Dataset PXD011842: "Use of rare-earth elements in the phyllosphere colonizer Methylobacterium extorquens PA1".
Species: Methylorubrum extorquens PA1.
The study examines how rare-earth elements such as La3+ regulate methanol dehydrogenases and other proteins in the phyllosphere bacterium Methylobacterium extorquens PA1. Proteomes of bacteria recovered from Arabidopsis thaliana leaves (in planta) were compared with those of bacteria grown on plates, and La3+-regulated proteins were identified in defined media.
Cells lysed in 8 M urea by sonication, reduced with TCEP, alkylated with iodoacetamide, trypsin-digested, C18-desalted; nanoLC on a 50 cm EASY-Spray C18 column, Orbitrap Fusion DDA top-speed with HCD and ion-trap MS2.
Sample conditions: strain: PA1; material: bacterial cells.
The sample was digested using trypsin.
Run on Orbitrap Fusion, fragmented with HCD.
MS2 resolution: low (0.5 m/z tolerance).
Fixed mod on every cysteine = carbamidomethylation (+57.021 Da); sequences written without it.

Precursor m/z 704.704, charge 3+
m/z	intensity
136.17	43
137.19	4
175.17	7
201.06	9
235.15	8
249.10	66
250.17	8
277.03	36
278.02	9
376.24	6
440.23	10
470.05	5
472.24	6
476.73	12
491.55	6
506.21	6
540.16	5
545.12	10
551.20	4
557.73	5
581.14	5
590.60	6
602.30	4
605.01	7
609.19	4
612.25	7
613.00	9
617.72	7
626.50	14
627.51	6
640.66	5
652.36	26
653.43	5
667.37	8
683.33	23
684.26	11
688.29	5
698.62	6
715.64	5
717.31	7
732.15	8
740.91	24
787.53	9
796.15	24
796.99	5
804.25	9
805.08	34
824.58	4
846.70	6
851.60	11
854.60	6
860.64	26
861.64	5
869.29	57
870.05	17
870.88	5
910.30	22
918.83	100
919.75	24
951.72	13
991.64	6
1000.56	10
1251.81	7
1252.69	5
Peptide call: LYVEQDIYHNGQLVHRK [very strong]
Modifications: none; Molecular formula: C95H146N28O27; Share of listed intensity explained: 53%; Bond coverage: 10 of 16; From protein: Uncharacterized protein (BK022_25520, A0A1S1P0E1); Position in protein: 33-49; Protein's organism: Methylorubrum extorquens; Observed mass: 2111.090 Da; Order not shown by the fragments: L1-Y2, Q5-D6, N10-Q12, H15-K17
Interpreted peaks:
| m/z | ion |
|---|---|
| 136.17 | Y immonium |
| 249.10 | a2 |
| 277.03 | b2 |
| 376.24 | b3 |
| 440.23 | y3 |
| 476.73 | y8 2+ |
| 545.12 | y9 2+ |
| 613.00 | y15 3+ |
| 626.50 | y10 2+ |
| 652.36 | y5 |
| 653.43 | y5 isotope |
| 683.33 | y11 2+ |
| 787.53 | b13 2+ |
| 804.25 | y13 2+ |
| 869.29 | y14 2+ |
| 918.83 | y15 2+ |
| 951.72 | y8 |
| 1251.81 | y10 |
| 1252.69 | y10 isotope |